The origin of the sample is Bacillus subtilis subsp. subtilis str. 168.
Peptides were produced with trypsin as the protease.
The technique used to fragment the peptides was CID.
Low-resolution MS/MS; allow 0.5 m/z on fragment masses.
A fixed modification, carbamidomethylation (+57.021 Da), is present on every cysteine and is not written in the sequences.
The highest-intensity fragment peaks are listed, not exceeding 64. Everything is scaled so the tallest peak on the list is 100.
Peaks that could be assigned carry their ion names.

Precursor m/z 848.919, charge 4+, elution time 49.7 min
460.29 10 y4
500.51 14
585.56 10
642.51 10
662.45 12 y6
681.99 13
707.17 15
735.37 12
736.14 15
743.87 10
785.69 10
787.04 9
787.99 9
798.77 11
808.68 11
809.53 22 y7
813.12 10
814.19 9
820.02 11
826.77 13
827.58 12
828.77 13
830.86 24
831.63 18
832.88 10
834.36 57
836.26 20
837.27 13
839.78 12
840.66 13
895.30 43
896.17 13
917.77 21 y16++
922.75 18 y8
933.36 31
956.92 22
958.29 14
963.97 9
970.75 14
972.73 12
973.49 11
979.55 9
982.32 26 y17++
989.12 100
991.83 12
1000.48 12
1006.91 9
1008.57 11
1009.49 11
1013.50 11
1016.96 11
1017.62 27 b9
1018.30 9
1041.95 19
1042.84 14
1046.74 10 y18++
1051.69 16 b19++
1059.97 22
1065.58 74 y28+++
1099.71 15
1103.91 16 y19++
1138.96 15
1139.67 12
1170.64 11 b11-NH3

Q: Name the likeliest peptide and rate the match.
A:
- QAAAYIRNEVANEENNQDALQKLFSDIATR 99%

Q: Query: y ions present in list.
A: y4, y6, y7, y8, y16, y17, y18, y19 and y28.

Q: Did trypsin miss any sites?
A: Yes, 2; the enzyme did not cut after R7 and K22.

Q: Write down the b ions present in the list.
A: b9 and b19.

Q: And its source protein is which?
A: Large ribosomal subunit protein bL17 (rplQ, P20277), residues 61 to 90.